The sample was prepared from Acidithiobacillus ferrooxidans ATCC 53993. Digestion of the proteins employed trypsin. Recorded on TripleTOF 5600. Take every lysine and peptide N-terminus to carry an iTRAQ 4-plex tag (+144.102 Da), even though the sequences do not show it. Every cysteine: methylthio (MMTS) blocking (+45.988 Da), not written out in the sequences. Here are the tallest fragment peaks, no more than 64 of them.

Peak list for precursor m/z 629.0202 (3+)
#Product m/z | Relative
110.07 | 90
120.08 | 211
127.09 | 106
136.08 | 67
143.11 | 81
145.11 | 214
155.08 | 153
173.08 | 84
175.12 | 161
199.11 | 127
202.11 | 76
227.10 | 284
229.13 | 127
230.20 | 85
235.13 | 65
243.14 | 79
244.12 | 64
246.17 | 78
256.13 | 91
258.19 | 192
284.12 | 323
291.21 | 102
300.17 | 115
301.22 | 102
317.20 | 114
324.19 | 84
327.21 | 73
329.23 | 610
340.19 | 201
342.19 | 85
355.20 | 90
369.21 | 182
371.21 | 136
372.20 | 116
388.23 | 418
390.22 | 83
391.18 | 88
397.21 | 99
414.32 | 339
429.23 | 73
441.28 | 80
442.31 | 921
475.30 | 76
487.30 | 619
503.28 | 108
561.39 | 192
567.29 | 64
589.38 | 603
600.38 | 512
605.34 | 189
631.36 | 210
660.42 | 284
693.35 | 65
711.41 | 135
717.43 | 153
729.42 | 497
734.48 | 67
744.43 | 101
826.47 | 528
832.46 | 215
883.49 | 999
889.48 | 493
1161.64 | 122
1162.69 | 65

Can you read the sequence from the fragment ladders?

The neutral mass calculated from the precursor m/z 629.0202 and charge 3+ is 1884.039 Da.

The y series goes from the C-terminus, and its starting value is water plus a proton (19.018):
y1 175.12: +156.10 = R
y3 317.20: +142.08 = a mass that would fit A + A
y4 388.23: +71.03 = A
y5 487.30: +99.07 = V
y6 600.38: +113.08 = L/I
y7 729.42: +129.04 = E
y8 826.47: +97.05 = P
y9 883.49: +57.02 = G
The last y ion falls 1001.56 short of MH+, which corresponds to a gap, not read here

b fragments, read from the N-terminus, starting with one proton (1.007):
b1 258.19: +257.18 = L/I with the terminal +144.10
b2 329.23: +71.04 = A
b3 442.31: +113.08 = L/I
b4 589.38: +147.07 = F
b5 660.42: +71.04 = A
b6 717.43: +57.01 = G
b7 832.46: +115.03 = D
b8 889.48: +57.02 = G

Across the two ladders, b 889.48 to the complement of y 883.49: 113.08 = L/I

Together the steps give LALFAGDGLGPELVA[142.08]R, with each open stretch written as its mass. Mass does not tell L from I, so L stands for either.

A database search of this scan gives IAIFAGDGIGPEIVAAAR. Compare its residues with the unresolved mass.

AA accounts for the 142.08 gap (calc. 142.074).
Peptide mass: 1884.059 Da (calculated).

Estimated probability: 99%
Ion assignments: F immonium = 120.08, y1 = 175.12, y2-NH3 = 229.13, b1 = 258.19, int(GPE) = 284.12, y3-NH3 = 300.17, y3 = 317.20, b2 = 329.23, int(PEI) = 340.19, y4 = 388.23, a3 = 414.32, b3 = 442.31, y5 = 487.30, a4 = 561.39, b4 = 589.38, y6 = 600.38, b5 = 660.42, y7-H2O = 711.41, b6 = 717.43, y7 = 729.42, y8 = 826.47, b7 = 832.46, y9 = 883.49, b8 = 889.48